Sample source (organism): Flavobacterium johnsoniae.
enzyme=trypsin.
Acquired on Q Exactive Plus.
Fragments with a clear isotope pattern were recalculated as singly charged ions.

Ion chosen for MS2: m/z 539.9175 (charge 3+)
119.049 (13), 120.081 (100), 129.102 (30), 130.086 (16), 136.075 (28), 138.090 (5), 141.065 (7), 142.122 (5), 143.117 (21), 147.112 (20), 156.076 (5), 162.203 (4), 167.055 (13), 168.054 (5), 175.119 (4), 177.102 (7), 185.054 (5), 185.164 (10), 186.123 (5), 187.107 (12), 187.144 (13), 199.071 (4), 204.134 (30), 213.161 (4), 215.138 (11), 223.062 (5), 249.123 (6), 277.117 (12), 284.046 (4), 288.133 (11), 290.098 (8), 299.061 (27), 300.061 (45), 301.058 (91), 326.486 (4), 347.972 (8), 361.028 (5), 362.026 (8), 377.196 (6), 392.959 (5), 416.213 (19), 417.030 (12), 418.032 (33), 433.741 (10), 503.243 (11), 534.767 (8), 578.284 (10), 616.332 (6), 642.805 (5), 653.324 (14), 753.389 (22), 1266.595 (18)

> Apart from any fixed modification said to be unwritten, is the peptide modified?
No, none to report.

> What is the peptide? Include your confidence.
EGFESSDIHISPDGK
Est. probability: 0.99
Also possible: none close

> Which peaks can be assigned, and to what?
immonium F at 120.081; y1-H2O at 129.102; y1-NH3 at 130.086; y1 at 147.112; y2-H2O at 186.123; y2-NH3 at 187.107; y2 at 204.134; internal SSD at 290.098; y7++ at 377.196; y4 at 416.213; y8++ at 433.741; y5 at 503.243; y10++ at 534.767; y11++ at 578.284; y6 at 616.332; y12++ at 642.805; y7 at 753.389; y12-H2O at 1266.595

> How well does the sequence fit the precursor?
Theoretical m/z 539.9179; mass error -0.7 ppm.

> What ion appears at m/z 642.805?
It is y12++ at m/z 642.805: the last 12 residues (ESSDIHISPDGK), charge 2+.

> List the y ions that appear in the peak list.
y1, y2, y4, y5, y6, y7, y8, y10, y11 and y12.